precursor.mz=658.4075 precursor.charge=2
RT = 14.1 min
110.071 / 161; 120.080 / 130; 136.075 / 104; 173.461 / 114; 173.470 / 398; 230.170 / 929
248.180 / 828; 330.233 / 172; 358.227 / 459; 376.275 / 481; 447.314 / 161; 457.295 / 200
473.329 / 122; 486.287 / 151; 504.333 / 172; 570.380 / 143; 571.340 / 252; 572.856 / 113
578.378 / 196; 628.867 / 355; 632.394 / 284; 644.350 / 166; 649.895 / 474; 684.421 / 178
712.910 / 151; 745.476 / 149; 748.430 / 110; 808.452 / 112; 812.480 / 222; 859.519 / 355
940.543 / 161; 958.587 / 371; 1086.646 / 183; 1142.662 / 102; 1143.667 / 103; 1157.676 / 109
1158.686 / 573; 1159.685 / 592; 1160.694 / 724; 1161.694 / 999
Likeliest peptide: [TMT6plex]-QVNLQQK[TMT6plex] (prob. 0.99)
Explained intensity: 41%; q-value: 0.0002; Source protein: non-specific serine/threonine protein kinase (CTHT_0055820, G0SC39); Position in protein: 620-626; Neutral mass: 1314.800 Da; Stretches of unproven order: none
Ions assigned:
230.170,intact tag
330.233,a1
358.227,b1
376.275,y1
457.295,b2
504.333,y2
571.340,b3
632.394,y3
649.895,p-NH3 2+
684.421,b4
745.476,y4
812.480,b5
859.519,y5
940.543,b6
958.587,y6

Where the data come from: Organism(s): Thermochaetoides thermophila. Sample conditions: strain: CGMCC 3.17990; material: mycelium; medium: CCM medium; time: 3 days growth; temperature: 30, 50 and 55 °C mixed in one TMT set; fraction: 15. Enzymatic digestion was performed using trypsin. Data were collected with HCD fragmentation on Q Exactive Plus.